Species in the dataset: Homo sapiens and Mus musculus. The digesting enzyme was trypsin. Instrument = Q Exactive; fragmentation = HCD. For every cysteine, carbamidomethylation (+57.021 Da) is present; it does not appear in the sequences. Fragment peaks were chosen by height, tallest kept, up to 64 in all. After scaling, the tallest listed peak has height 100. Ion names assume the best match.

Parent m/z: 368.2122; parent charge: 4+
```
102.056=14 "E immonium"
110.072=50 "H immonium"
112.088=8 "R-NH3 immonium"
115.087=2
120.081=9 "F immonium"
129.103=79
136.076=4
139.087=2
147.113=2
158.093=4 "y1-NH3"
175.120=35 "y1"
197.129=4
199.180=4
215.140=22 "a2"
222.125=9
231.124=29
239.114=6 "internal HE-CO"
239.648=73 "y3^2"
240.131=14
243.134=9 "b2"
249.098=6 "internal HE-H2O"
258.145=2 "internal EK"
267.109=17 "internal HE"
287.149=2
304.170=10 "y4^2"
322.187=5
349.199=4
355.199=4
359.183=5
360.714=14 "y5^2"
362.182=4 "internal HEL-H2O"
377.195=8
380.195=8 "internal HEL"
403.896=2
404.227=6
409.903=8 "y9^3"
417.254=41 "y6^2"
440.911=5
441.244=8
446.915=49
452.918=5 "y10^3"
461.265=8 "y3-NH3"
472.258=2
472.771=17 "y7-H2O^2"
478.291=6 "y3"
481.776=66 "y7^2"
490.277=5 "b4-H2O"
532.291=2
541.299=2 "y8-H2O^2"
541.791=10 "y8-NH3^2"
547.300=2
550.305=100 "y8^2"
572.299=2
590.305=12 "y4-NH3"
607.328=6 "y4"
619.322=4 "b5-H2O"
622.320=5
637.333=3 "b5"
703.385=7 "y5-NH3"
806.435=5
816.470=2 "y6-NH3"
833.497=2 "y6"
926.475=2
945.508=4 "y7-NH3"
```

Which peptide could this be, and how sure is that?
  LEKHELIEFRR (prob. 0.99)

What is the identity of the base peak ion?
m/z 550.305 is y8^2: the last 8 residues (HELIEFRR), charge 2+.

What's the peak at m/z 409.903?
The identity of the m/z 409.903 peak is y9^3: the last 9 residues (KHELIEFRR), charge 3+.